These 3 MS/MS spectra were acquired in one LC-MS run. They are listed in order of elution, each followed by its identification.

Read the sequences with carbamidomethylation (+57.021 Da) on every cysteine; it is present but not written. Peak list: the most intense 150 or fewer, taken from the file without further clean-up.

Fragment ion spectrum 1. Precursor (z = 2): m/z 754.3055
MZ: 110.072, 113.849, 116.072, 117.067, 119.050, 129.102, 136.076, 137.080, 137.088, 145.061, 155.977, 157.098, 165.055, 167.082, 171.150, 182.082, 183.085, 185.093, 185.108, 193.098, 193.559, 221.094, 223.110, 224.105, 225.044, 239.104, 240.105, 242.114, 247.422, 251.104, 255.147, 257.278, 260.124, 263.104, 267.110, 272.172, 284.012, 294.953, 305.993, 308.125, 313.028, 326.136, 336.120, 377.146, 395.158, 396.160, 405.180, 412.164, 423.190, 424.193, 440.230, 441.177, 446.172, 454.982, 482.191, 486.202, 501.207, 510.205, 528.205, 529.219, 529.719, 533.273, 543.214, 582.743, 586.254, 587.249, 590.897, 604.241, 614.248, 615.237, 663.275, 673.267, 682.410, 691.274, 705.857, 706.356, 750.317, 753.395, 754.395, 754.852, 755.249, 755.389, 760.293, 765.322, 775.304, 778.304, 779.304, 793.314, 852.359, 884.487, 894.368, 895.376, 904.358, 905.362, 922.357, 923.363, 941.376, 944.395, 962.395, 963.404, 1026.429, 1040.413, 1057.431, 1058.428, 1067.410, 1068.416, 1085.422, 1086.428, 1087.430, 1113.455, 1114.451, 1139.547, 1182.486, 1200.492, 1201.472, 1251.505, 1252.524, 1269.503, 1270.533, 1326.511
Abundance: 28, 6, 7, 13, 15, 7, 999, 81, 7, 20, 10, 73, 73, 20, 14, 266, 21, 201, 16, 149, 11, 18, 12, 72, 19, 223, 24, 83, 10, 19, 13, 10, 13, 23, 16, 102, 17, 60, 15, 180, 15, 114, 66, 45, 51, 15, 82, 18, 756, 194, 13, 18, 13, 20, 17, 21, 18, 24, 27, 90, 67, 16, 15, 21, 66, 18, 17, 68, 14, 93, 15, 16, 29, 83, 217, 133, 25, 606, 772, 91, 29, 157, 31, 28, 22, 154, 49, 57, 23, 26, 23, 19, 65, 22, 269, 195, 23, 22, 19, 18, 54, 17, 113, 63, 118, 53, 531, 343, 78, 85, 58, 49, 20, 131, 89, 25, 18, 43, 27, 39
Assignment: SGYSSSSHQ(+0.98)YPSGY (0.99)
Identified fragments: 182.082 = y1+, 239.104 = y2+, 326.136 = y3+, 423.190 = y4+, 586.254 = y5+, 852.359 = y7+, 1026.429 = y9+, 1113.455 = y10+, 1200.492 = y11+, 145.061 = b2+, 308.125 = b3+, 395.158 = b4+, 482.191 = b5+, 793.314 = b8+, 922.357 = b9+, 1085.422 = b10+, 543.214 = b10++, 1182.486 = b11+, 1269.503 = b12+, 221.094 = y2-H2O+, 405.180 = y4-H2O+, 673.267 = y12-H2O++, 377.146 = b4-H2O+, 775.304 = b8-H2O+, 904.358 = b9-H2O+, 1067.410 = b10-H2O+, 582.743 = b11-H2O++, 1251.505 = b12-H2O+, 117.067 = a2+, 765.322 = a8+, 894.368 = a9+, 1057.431 = a10+, 157.098 = PS-CO internal, 167.082 = PS-H2O internal, 185.093 = PS internal, 223.110 = YS-CO internal, 224.105 = PSG-H2O internal, 242.114 = PSG internal, 251.104 = YS internal, 267.110 = HQ(+0.98) internal, 441.177 = SSHQ(+0.98) internal, 110.072 = imm H, 136.076 = imm Y, 137.080 = imm Y isotope, 183.085 = y1+ isotope, 240.105 = y2+ isotope, 396.160 = b4+ isotope, 424.193 = y4+ isotope, 895.376 = a9+ isotope, 905.362 = b9-H2O+ isotope, 923.363 = b9+ isotope, 1058.428 = a10+ isotope, 1068.416 = b10-H2O+ isotope, 1086.428 = b10+ isotope, 1087.430 = b10+ 2nd isotope, 1114.451 = y10+ isotope

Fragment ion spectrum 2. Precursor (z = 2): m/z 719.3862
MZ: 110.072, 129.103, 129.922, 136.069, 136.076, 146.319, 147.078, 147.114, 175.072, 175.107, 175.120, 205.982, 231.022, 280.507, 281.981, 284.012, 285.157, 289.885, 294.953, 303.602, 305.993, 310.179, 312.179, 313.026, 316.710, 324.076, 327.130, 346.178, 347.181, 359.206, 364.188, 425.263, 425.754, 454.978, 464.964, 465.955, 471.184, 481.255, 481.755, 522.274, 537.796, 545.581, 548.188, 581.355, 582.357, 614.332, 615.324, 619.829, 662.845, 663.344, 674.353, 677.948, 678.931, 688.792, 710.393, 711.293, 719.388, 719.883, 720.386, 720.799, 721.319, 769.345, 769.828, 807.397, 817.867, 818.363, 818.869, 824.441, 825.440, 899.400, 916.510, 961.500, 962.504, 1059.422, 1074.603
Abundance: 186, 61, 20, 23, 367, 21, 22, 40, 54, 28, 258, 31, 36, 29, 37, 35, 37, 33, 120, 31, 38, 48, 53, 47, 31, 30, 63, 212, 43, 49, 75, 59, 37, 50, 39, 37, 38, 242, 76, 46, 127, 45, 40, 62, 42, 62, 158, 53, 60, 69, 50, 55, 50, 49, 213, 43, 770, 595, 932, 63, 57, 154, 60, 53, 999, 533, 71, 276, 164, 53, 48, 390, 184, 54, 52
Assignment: LSYLHNQ(+0.98)GVIHR (0.95)
Identified fragments: 175.120 = y1+, 312.179 = y2+, 425.263 = y3+, 581.355 = y5+, 710.393 = y6+, 824.441 = y7+, 961.500 = y8+, 481.255 = y8++, 537.796 = y9++, 662.845 = y11++, 364.188 = b3+, 614.332 = b5+, 346.178 = b3-H2O+, 719.388 = parent++, 110.072 = imm H, 136.076 = imm Y, 347.181 = b3-H2O+ isotope, 481.755 = y8++ isotope, 582.357 = y5+ isotope, 663.344 = y11++ isotope, 825.440 = y7+ isotope, 962.504 = y8+ isotope

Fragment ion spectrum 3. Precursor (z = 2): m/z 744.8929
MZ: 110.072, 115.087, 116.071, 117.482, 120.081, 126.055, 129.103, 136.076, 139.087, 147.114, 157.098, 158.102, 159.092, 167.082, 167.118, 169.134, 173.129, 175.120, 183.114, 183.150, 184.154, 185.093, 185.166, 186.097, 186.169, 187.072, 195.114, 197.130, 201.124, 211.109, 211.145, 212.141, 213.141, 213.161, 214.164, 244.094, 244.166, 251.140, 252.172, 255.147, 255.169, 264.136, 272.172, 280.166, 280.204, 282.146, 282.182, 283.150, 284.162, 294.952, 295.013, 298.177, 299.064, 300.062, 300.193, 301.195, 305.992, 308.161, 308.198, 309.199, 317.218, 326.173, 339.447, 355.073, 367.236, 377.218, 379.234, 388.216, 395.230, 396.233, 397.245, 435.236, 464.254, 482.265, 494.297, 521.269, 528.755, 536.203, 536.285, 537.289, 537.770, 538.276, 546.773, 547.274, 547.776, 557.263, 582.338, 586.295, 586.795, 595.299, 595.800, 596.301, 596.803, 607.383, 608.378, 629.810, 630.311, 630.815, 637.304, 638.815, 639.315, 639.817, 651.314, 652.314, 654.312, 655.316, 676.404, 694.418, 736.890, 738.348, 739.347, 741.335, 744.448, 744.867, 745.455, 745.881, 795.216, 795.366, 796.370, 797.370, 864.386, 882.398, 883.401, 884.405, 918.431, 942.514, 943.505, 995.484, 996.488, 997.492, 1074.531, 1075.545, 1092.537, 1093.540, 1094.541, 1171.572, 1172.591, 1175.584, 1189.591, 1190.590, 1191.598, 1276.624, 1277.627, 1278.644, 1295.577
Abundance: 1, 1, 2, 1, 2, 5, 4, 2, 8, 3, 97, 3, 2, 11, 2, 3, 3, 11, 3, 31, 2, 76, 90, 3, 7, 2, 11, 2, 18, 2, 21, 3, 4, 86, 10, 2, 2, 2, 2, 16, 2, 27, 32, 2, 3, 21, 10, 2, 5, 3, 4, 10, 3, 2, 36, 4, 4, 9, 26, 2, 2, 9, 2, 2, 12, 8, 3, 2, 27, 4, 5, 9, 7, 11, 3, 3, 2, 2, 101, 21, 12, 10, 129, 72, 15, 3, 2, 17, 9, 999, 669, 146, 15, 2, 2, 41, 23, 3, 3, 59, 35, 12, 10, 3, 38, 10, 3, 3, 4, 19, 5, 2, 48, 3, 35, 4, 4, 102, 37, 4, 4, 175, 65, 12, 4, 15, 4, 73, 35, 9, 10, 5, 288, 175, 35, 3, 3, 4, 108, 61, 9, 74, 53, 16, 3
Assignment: VLSPPLSGSDTYPR (0.99)
Identified fragments: 175.120 = y1+, 272.172 = y2+, 435.236 = y3+, 536.285 = y4+, 651.314 = y5+, 738.348 = y6+, 795.366 = y7+, 882.398 = y8+, 995.484 = y9+, 1092.537 = y10+, 546.773 = y10++, 1189.591 = y11+, 595.299 = y11++, 1276.624 = y12+, 638.815 = y12++, 213.161 = b2+, 300.193 = b3+, 397.245 = b4+, 494.297 = b5+, 607.383 = b6+, 694.418 = b7+, 255.147 = y2-NH3+, 864.386 = y8-H2O+, 1074.531 = y10-H2O+, 537.770 = y10-H2O++, 1171.572 = y11-H2O+, 586.295 = y11-H2O++, 629.810 = y12-H2O++, 282.182 = b3-H2O+, 379.234 = b4-H2O+, 676.404 = b7-H2O+, 185.166 = a2+, 157.098 = SP-CO internal, 167.082 = SP-H2O internal, 167.118 = PP-CO internal, 173.129 = LS-CO internal, 183.114 = LS-H2O internal, 183.150 = PL-CO internal, 185.093 = SP internal, 195.114 = PP internal, 201.124 = LS internal, 211.145 = PL internal, 264.136 = SPP-H2O internal, 280.166 = LSP-H2O internal, 282.146 = SPP internal, 298.177 = LSP internal, 308.198 = PPL internal, 395.230 = LSPP internal, 557.263 = PLSGSD internal, 136.076 = imm Y, 158.102 = SP-CO internal isotope, 184.154 = PL-CO internal isotope, 186.097 = SP internal isotope, 186.169 = a2+ isotope, 214.164 = b2+ isotope, 283.150 = SPP internal isotope, 301.195 = b3+ isotope, 309.199 = PPL internal isotope, 396.233 = LSPP internal isotope, 537.289 = y4+ isotope, 538.276 = y10-H2O++ isotope, 547.274 = y10++ isotope, 547.776 = y10++ 2nd isotope, 586.795 = y11-H2O++ isotope, 595.800 = y11++ isotope, 596.301 = y11++ 2nd isotope, 596.803 = y11++ 3rd isotope, 630.311 = y12-H2O++ isotope, 630.815 = y12-H2O++ 2nd isotope, 639.315 = y12++ isotope, 639.817 = y12++ 2nd isotope, 652.314 = y5+ isotope, 739.347 = y6+ isotope, 796.370 = y7+ isotope, 797.370 = y7+ 2nd isotope, 883.401 = y8+ isotope, 884.405 = y8+ 2nd isotope, 996.488 = y9+ isotope, 997.492 = y9+ 2nd isotope, 1093.540 = y10+ isotope, 1094.541 = y10+ 2nd isotope, 1190.590 = y11+ isotope, 1191.598 = y11+ 2nd isotope, 1277.627 = y12+ isotope

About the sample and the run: Sample: Homo sapiens. The peptide ions were fragmented by HCD.